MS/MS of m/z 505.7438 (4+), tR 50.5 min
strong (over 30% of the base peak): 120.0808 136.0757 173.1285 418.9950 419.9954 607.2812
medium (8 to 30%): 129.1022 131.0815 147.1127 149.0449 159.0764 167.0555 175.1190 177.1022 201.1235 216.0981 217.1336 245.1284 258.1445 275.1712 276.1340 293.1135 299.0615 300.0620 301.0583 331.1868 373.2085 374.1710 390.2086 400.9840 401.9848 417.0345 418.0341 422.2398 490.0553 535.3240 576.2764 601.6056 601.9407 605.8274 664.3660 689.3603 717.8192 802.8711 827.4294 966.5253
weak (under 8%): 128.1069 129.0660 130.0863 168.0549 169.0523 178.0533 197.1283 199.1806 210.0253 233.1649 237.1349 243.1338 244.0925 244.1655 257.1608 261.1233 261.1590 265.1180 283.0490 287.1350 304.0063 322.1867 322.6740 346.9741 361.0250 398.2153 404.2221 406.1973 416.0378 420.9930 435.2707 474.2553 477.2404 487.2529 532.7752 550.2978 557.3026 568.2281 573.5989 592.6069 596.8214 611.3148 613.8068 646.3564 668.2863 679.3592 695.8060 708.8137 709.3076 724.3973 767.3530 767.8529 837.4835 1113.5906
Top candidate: TVTNAVVTVPAYFNDSQR plus a potassium ion in place of a proton (+37.956 Da), site not determined (confidence 35%)
Peak identities:
120.0808 → imm. F
136.0757 → imm. Y
173.1285 → a2+
175.1190 → y1+
201.1235 → b2+
287.1350 → int(TNA)
390.2086 → y3+
487.2529 → b5+
568.2281 → y9++
668.2863 → y11++
708.8137 → y12-H2O++
709.3076 → y12-NH3++
717.8192 → y12++
767.3530 → y13++
767.8529 → y13++ isotope
802.8711 → y14++

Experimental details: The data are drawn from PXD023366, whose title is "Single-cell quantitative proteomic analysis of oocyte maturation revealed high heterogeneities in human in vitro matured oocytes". The sample material stems from Homo sapiens. The sample: material: oocyte (single cell); time: metaphase II; treatment: in vitro maturation. Digested with trypsin. Mass spectrometer Q Exactive HF, fragmentation HCD.